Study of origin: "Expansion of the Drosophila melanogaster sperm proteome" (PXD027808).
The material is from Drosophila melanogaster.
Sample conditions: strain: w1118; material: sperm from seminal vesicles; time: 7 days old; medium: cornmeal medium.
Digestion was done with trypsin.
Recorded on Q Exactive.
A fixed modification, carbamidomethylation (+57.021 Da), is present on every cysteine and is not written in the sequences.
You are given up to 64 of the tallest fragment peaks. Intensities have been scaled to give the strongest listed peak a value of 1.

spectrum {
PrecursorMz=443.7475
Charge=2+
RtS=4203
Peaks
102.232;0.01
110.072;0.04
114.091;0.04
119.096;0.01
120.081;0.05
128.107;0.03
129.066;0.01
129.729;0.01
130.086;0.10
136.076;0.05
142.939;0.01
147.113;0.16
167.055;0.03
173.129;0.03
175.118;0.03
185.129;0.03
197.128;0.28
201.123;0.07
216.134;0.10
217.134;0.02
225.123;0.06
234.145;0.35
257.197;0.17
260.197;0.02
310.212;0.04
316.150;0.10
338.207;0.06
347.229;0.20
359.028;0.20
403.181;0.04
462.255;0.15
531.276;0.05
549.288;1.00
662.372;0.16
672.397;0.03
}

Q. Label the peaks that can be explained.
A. 147.113 -> y1; 234.145 -> y2; 347.229 -> y3; 462.255 -> y4; 549.288 -> y5; 662.372 -> y6; 225.123 -> b2; 338.207 -> b3; 130.086 -> y1-NH3; 216.134 -> y2-H2O; 531.276 -> y5-H2O; 197.128 -> a2; 310.212 -> a3; 173.129 -> int IS-CO; 201.123 -> int IS; 316.150 -> int ISD; 403.181 -> int SDLS

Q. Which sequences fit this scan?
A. [-17.0265]-QLISDLSK
Match confidence: very strong

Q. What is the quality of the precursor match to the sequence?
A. Compared with the calculated m/z (443.7477), the error amounts to -0.3 ppm.

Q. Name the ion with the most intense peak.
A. It is y5 at m/z 549.288: the last 5 residues (SDLSK), charge 1+.

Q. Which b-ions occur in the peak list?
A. b2 and b3.

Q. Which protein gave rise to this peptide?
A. MIP22547p1 (Ccy-RA, A0A0D4RRR4), residues 624 to 631; it is shared, with other genes numbering 1.